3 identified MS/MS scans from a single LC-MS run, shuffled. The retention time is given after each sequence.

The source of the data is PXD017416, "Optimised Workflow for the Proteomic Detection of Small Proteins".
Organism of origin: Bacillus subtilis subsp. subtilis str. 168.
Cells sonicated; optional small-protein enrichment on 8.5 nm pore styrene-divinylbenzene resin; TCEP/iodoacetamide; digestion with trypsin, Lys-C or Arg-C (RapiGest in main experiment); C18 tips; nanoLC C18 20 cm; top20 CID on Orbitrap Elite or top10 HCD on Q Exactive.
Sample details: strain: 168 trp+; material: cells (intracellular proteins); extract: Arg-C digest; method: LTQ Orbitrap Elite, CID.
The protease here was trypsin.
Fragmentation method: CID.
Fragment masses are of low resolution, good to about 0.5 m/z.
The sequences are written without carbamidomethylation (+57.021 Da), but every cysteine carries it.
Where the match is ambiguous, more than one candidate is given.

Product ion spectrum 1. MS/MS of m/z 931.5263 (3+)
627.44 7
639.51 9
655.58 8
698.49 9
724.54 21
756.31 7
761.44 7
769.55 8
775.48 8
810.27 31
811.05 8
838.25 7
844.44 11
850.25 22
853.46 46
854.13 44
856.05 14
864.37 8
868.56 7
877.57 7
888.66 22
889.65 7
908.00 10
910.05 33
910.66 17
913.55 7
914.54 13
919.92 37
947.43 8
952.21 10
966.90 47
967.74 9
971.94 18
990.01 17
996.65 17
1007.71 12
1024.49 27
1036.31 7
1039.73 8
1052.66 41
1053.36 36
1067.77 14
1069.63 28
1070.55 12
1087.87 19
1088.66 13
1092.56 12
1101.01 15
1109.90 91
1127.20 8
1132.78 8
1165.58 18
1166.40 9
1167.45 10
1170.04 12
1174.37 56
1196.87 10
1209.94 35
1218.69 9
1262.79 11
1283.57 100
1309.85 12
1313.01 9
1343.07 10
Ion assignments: 996.65 -> y9 | 1067.77 -> y10 +A | 1196.87 -> y11 +E | 1309.85 -> y12 +I | 655.58 -> y12²⁺ | 853.46 -> y16²⁺ | 910.05 -> y17²⁺ +I | 966.90 -> y18²⁺ +L | 1024.49 -> y19²⁺ +D | 1052.66 -> y20²⁺ +G | 1109.90 -> y21²⁺ +N | 1174.37 -> y22²⁺ +E | 1209.94 -> y23²⁺ +A | 856.05 -> y24³⁺ +F | 1069.63 -> b10-H2O | 844.44 -> b8-NH3 or y16-H2O²⁺ | 1283.57 -> y24²⁺ or b12
Best hit: QVFAENGDLIPVTVIEAAPNVVLQKK (99%)
Recorded at 56.5 min

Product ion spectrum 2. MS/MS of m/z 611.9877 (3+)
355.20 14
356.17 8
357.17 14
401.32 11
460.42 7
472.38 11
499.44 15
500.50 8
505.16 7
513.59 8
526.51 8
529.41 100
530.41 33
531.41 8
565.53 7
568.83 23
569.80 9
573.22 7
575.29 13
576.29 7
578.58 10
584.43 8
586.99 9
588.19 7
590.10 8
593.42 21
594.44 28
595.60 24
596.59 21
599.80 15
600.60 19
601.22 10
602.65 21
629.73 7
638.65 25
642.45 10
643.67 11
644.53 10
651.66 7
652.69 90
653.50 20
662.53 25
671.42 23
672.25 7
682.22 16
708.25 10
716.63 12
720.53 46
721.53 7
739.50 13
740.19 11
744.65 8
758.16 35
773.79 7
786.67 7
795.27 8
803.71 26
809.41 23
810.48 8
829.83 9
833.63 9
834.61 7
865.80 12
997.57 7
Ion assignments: 460.42 -> y4 | 575.29 -> y5 +D | 662.53 -> y6 +S | 809.41 -> y7 +F | 590.10 -> y10²⁺ +QKL | 682.22 -> y12²⁺ +AL | 739.50 -> y13²⁺ +D | 803.71 -> y14²⁺ +Q | 357.17 -> b3 +NNQ | 472.38 -> b4 +D | 513.59 -> b9²⁺ | 586.99 -> b10²⁺ +F | 744.65 -> b13²⁺ +SDI | 810.48 -> y7 iso1
Best hit: NNQDALQKLFSDIATR (99%)
Recorded at 50.9 min

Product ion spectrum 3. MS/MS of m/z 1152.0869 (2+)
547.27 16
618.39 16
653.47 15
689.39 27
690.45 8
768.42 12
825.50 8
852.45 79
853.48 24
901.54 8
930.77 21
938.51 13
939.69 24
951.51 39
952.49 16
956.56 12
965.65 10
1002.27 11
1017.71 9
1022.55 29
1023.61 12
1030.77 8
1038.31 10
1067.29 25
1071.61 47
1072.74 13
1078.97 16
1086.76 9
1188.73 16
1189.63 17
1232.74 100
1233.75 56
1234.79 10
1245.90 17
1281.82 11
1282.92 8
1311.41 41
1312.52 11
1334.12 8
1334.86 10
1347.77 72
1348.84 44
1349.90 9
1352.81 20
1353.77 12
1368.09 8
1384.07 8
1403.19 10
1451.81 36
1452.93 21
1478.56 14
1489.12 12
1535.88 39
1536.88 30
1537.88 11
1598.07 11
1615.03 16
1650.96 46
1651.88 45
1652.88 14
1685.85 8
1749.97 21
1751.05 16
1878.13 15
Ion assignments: 547.27 -> y5 | 618.39 -> y6 +A | 689.39 -> y7 +A | 852.45 -> y8 +Y | 951.51 -> y9 +V | 1022.55 -> y10 +A | 1232.74 -> y12 +PL | 1347.77 -> y13 +D | 1535.88 -> y15 +GM | 1650.96 -> y16 +D | 1749.97 -> y17 +V | 939.69 -> y18²⁺ +Q | 1017.71 -> y20²⁺ +GV | 1067.29 -> y21²⁺ +V | 653.47 -> b7 | 825.50 -> b9 +DG | 956.56 -> b10 +M | 1071.61 -> b11 +D | 1281.82 -> b13 +PL | 1352.81 -> b14 +A | 1451.81 -> b15 +V | 1615.03 -> b16 +Y | 1685.85 -> b17 +A | 938.51 -> b10-H2O | 768.42 -> b8 or y15²⁺ | 690.45 -> y7 iso1 | 853.48 -> y8 iso1 | 952.49 -> y9 iso1 | 1023.61 -> y10 iso1 | 1072.74 -> b11 iso1 | 1233.75 -> y12 iso1 | 1282.92 -> b13 iso1 | 1348.84 -> y13 iso1 | 1353.77 -> b14 iso1 | 1452.93 -> b15 iso1 | 1536.88 -> y15 iso1 | 1651.88 -> y16 iso1 | 1751.05 -> y17 iso1
Best hit: GIVGVQVDGMDPLAVYAATAEAR (99%)
Recorded at 58.2 min